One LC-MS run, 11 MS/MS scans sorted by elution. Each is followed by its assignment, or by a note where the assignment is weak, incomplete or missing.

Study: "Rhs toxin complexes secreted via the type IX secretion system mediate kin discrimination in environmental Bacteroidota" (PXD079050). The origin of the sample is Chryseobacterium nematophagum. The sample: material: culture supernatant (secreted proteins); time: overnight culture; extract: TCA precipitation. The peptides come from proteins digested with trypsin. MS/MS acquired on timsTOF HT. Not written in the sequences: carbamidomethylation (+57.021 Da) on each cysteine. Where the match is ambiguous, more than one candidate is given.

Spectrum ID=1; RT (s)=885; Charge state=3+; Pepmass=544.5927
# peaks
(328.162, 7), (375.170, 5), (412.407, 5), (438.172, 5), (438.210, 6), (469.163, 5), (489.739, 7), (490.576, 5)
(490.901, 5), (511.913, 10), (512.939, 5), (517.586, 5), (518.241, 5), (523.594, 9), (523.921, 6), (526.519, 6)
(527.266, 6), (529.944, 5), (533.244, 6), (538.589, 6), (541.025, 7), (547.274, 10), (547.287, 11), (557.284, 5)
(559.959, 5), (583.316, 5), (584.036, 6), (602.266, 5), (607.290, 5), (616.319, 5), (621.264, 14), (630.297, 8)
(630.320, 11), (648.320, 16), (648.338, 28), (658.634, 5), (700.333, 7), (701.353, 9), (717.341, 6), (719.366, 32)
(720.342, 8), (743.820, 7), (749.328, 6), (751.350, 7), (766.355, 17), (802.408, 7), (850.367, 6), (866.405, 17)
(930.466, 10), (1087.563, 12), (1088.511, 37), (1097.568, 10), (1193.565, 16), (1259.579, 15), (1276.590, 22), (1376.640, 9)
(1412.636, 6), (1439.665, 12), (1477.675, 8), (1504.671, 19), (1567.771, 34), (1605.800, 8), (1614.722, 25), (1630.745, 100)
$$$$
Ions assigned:
547.287: y4
648.338: y5
719.366: y6
866.405: y7
1193.565: y10
766.355: b6
630.320: y5-18
701.353: y6-18
802.408: y7-64
930.466: y8-64
1439.665: y12-64
743.820: y12-17^2+
621.264: b5-17
749.328: b6-17
375.170: b6-17^2+
538.589: precursor-18^3+
328.162: internal-AQQ
Candidates, best first:
1. KYM(+15.99)AQQM(+15.99)ATDKER | 0.90
PTMs: oxidation on M3 and oxidation on M7

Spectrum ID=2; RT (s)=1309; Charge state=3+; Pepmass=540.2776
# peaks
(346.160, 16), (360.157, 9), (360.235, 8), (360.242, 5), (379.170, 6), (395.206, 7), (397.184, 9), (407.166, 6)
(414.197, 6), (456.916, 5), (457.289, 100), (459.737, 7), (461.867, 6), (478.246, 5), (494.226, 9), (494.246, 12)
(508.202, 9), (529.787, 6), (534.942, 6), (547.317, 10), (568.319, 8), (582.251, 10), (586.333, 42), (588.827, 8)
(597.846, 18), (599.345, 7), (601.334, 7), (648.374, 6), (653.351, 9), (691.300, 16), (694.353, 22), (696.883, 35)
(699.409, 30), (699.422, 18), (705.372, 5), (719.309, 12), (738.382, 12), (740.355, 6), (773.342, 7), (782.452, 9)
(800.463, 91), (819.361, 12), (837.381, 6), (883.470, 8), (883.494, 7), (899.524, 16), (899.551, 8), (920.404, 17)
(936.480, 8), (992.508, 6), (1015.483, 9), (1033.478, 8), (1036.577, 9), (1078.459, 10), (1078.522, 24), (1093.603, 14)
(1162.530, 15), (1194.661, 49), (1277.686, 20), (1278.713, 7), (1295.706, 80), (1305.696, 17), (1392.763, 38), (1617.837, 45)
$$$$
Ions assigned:
360.235: y3
457.289: y4
586.333: y5
699.409: y6
800.463: y7
899.524: y8
1036.577: y9
1093.603: y10
547.317: y10^2+
1194.661: y11
1295.706: y12
1392.763: y13
696.883: y13^2+
819.361: b8
920.404: b9
1033.478: b10
1162.530: b11
568.319: y5-18
782.452: y7-18
588.827: y11-18^2+
1277.686: y12-18
508.202: b5-18
1015.483: b10-18
395.206: internal-TGHV
397.184: internal-TTGH
Candidates, best first:
1. (-17.03)-QDPTTGHVTLEPGKR | 0.99
PTMs: cyclisation to pyroglutamate on the N-terminus

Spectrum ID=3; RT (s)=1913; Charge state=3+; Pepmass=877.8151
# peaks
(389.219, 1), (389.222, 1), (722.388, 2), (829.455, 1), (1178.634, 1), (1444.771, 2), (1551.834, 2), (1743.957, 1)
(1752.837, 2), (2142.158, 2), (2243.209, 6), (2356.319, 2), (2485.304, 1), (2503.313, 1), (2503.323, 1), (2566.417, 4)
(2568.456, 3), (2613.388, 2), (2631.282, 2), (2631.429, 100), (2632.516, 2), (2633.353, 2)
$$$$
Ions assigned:
722.388: y12^2+
829.455: y14^2+
2142.158: y19
2243.209: y20
2356.319: y21
1178.634: y21^2+
389.222: b3
1551.834: b14
2485.304: b22
1743.957: b16-18
2631.429: precursor
Candidates, best first:
1. M(+15.99)KITVQSIGLTPHEPLESHIEKK | 0.90
PTMs: oxidation on M1

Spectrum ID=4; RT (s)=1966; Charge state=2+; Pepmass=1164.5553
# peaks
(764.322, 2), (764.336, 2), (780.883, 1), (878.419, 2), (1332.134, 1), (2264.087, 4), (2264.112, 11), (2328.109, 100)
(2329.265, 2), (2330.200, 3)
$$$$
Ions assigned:
764.336: y6
2328.109: precursor
Candidates, best first:
1. GFGALEHHESTSVVLPEM(+15.99)M(+15.99)PK | 0.60

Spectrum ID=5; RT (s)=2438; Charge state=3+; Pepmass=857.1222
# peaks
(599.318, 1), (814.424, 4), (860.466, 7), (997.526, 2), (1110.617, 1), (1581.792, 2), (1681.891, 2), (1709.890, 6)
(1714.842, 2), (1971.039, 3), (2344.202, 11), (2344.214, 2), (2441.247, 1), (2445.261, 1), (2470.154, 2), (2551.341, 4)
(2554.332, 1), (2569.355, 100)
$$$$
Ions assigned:
860.466: y8
997.526: y9
1110.617: y10
1971.039: y17
2344.202: y20
2441.247: y21
814.424: y21^3+
599.318: b5
1709.890: b14
1681.891: a14
2569.355: precursor
Candidates, best first:
1. KPPFEPYIEKTELHPEGAIFAR | 0.90
PTMs: none

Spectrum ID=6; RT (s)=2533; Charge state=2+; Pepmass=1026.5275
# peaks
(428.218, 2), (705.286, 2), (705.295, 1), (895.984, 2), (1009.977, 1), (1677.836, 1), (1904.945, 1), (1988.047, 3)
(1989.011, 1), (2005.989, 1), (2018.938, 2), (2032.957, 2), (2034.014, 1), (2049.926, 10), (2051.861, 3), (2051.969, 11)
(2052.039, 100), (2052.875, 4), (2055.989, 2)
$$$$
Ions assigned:
705.286: b6
1677.836: b15
2052.039: precursor
Candidates, best first:
1. M(+15.99)DEGQKPSTGQLIYLIDK | 0.60

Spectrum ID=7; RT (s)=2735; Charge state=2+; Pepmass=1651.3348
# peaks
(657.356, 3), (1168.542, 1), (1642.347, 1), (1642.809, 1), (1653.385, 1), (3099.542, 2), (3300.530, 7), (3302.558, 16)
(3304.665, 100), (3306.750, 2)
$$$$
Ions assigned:
657.356: y6
1642.347: precursor-18^2+
1642.809: precursor-17^2+
Candidates, best first:
1. VRDISPGSTAPAIPYNYSMGAGGAPTIPLQDGK | 0.60

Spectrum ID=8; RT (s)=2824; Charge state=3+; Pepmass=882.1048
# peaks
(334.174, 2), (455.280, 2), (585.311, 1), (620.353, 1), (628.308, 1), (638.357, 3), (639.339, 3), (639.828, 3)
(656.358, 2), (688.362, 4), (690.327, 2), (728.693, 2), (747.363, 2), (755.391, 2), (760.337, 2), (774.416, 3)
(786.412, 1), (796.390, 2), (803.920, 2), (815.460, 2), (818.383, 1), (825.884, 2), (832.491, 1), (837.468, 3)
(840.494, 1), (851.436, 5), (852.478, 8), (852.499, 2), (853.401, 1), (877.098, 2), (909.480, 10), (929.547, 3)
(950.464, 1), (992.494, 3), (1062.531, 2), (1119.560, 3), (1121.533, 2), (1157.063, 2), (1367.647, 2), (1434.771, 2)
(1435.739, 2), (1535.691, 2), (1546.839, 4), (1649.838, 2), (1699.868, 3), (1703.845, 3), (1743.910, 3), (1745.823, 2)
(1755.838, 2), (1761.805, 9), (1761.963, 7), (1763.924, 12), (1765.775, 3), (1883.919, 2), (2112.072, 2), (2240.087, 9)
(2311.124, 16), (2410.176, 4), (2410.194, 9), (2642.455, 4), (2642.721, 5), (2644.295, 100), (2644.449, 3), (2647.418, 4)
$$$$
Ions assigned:
688.362: y6
1755.838: y15
1883.919: y16
2240.087: y20
2311.124: y21
2410.194: y22
334.174: b3
1367.647: b13
2644.295: precursor
Candidates, best first:
1. SFVAGADIKEFSDFGQEKAEELAR | 0.90
PTMs: none

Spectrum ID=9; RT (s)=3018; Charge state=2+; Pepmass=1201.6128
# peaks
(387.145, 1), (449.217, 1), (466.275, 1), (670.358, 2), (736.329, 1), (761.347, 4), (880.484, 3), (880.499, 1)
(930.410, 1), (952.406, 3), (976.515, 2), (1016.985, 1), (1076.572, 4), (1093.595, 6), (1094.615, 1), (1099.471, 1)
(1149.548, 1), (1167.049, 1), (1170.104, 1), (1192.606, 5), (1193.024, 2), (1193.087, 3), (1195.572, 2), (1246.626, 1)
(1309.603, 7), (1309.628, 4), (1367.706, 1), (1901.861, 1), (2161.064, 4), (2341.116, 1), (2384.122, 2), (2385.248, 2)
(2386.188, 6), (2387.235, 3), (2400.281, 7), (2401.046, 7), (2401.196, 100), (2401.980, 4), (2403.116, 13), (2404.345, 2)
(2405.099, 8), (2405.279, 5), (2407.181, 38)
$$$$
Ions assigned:
736.329: y6
952.406: y8
1099.471: y9
1309.603: y11
2161.064: y19
670.358: b6
880.484: b8
1093.595: b10
976.515: b9-18
1076.572: b10-17
1192.606: precursor-18^2+
1193.087: precursor-17^2+
Candidates, best first:
1. IQSVQNPLNVPLFSENAQEM(+15.99)K | 0.90
PTMs: oxidation on M20

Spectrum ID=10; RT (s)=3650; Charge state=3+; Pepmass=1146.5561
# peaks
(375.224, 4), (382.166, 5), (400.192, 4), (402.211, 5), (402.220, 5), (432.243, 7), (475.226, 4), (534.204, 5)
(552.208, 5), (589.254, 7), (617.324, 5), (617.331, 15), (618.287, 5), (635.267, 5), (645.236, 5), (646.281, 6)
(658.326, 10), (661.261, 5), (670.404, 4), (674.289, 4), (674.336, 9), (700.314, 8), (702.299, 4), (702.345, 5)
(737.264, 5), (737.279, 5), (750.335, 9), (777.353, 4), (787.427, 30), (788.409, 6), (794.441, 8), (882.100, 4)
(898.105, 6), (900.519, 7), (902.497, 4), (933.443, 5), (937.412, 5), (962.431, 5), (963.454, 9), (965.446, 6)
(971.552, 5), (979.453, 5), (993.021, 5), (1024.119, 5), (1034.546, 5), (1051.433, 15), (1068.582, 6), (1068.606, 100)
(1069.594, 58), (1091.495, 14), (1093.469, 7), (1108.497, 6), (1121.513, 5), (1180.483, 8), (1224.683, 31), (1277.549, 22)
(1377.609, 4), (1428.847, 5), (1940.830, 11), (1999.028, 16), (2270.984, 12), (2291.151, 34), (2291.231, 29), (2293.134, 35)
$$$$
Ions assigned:
375.224: y3
432.243: y4
617.324: y6
674.336: y7
787.427: y8
900.519: y9
971.552: y10
1068.606: y11
1224.683: y13
1091.495: b9
1277.549: b11
1940.830: b17
2270.984: b20
700.314: b6-18
Candidates, best first:
1. M(+15.99)IPCSLMLEGEYGQSDICLGVPAIIGANGVEK | 0.60
2. MIPCSLM(+15.99)LEGEYGQSDICLGVPAIIGANGVEK | 0.30
Too few site-determining ions to place the modification firmly.

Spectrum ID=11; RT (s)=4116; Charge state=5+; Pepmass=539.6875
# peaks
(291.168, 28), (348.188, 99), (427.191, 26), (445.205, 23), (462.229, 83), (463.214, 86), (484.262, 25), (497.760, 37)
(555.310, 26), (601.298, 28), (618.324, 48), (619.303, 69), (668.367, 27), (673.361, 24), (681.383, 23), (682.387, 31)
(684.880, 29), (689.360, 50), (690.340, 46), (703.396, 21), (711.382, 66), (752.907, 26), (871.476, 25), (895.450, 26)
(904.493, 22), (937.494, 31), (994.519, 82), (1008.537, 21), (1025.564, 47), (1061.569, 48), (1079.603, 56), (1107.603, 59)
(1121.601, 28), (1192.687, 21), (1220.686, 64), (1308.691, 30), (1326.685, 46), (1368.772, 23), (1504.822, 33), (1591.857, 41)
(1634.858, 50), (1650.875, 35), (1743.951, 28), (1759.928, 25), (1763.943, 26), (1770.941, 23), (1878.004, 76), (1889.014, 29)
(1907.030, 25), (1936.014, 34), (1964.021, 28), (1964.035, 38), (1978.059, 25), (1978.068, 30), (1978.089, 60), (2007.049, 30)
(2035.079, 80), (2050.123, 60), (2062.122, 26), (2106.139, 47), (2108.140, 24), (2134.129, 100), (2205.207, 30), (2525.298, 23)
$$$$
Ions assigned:
291.168: y3
348.188: y4
462.229: y5
618.324: y7
689.360: y8
1061.569: y11
994.519: b8
497.760: b8^2+
1107.603: b9
1220.686: b10
1504.822: b12
752.907: b12^2+
2134.129: b18
445.205: y5-17
601.298: y7-17
555.310: b5-18
1743.951: b14-18
1079.603: a9
1192.687: a10
2106.139: a18
Candidates, best first:
1. VAHKHHFHILFHEKPFAGVNGSGK | 0.90
PTMs: none